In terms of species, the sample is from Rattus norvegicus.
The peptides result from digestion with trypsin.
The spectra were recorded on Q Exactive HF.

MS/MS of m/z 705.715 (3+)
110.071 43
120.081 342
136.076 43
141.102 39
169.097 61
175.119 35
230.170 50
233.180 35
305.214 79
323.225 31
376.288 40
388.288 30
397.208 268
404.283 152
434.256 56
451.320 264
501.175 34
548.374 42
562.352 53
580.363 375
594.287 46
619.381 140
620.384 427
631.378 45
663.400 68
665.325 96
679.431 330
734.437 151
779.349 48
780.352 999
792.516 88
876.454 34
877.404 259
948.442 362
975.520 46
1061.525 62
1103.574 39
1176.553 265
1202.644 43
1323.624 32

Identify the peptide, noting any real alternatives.
[TMTpro]-EC[Carbamidomethyl]ADPALDFLVEK[TMTpro]
Estimated probability: 99%
Alternatives: -

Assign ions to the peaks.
{"120.08": "imm F", "141.10": "PA-CO internal", "169.10": "PA internal", "305.21": "cleaved tag", "397.21": "DPAL internal", "434.26": "b1", "451.32": "y1", "562.35": "y2-H2O", "580.36": "y2", "594.29": "b2", "665.33": "b3", "679.43": "y3", "780.35": "b4", "792.52": "y4", "877.40": "b5", "948.44": "b6", "1061.53": "b7", "1176.55": "b8", "1323.62": "b9"}

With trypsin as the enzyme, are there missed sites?
Missed sites: 0.

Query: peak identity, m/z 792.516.
m/z 792.516 is identified as y4, representing the last 4 residues (LVEK), charge 1+.